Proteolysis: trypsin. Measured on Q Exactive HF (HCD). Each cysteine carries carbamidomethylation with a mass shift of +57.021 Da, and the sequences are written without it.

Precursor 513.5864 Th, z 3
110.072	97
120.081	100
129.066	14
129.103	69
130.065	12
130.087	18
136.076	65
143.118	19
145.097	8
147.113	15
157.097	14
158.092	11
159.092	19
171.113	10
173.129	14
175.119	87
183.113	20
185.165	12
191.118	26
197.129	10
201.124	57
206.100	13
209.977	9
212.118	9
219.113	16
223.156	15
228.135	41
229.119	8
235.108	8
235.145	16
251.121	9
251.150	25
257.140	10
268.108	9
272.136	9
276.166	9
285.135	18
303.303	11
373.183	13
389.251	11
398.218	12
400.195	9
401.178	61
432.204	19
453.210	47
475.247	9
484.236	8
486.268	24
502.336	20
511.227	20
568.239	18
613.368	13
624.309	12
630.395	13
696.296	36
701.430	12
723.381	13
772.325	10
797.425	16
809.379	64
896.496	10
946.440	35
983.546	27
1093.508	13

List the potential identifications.
AGVAFFHLQDYDR
Confidence in the match: firm
Other contenders: none in contention

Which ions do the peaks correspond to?
H immonium at 110.072; F immonium at 120.081; b2 at 129.066; int(GV-CO) at 129.103; Y immonium at 136.076; int(VA-CO) at 143.118; int(GV) at 157.097; y1-NH3 at 158.092; int(VA) at 171.113; y1 at 175.119; int(AF-CO) at 191.118; int(AF) at 219.113; int(HL-CO) at 223.156; b3 at 228.135; int(HL) at 251.150; int(FH-CO) at 257.140; y2-H2O at 272.136; int(FH) at 285.135; int(FHL) at 398.218; int(FFH) at 432.204; y3 at 453.210; y4 at 568.239; y5 at 696.296; y6 at 809.379; y7 at 946.440; y8 at 1093.508

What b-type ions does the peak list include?
b2 and b3.

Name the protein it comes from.
Tetratricopeptide repeat protein 9C (Ttc9c, Q810A3), residues 114 to 126.